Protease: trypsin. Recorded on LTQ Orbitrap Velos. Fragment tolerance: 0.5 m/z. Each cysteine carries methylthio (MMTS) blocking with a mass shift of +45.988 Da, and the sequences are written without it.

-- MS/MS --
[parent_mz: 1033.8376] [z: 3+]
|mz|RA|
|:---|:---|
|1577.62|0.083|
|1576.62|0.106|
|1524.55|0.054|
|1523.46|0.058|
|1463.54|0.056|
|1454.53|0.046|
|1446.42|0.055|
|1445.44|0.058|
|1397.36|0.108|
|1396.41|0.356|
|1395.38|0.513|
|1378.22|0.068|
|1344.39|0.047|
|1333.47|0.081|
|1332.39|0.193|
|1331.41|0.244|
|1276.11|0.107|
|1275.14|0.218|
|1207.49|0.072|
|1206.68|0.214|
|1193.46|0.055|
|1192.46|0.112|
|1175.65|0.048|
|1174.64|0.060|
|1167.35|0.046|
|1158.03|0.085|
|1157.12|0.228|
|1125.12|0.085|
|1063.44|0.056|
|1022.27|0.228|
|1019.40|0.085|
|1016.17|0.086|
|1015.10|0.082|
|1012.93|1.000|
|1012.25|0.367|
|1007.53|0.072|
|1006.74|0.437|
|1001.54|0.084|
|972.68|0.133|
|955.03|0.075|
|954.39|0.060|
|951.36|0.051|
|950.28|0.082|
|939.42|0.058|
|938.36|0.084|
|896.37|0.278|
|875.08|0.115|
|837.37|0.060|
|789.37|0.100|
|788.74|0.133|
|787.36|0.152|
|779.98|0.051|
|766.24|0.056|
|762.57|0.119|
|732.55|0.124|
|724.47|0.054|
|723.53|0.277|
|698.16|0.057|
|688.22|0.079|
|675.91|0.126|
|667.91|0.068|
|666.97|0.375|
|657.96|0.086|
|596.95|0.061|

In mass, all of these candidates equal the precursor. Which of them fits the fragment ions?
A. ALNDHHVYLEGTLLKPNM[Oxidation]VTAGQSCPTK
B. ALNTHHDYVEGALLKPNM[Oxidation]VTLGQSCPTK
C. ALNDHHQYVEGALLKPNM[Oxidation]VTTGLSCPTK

A

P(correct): 0.99
Interpreted peaks: 766.24 is y7, 837.37 is y8 +A, 938.36 is y9 +T, 1395.38 is y13, 698.16 is y13(2+), 1523.46 is y14 +K, 762.57 is y14(2+), 954.39 is y18(2+), 1157.12 is y21(2+) +YLE, 1206.68 is y22(2+) +V, 1275.14 is y23(2+) +H, 896.37 is y24(3+) +H, 972.68 is y26(3+) +ND, 688.22 is b6, 787.36 is b7 +V, 950.28 is b8 +Y, 1063.44 is b9 +L, 1192.46 is b10 +E, 596.95 is b10(2+), 675.91 is b12(2+) +GT, 1463.54 is b13 +L, 732.55 is b13(2+), 1576.62 is b14 +L, 788.74 is b14(2+), 1378.22 is b25(2+), 1019.40 is y10-H2O or y19(2+), 939.42 is y9 13C, 951.36 is b8 13C, 1193.46 is b10 13C, 1396.41 is y13 13C, 1524.55 is y14 13C, 1577.62 is b14 13C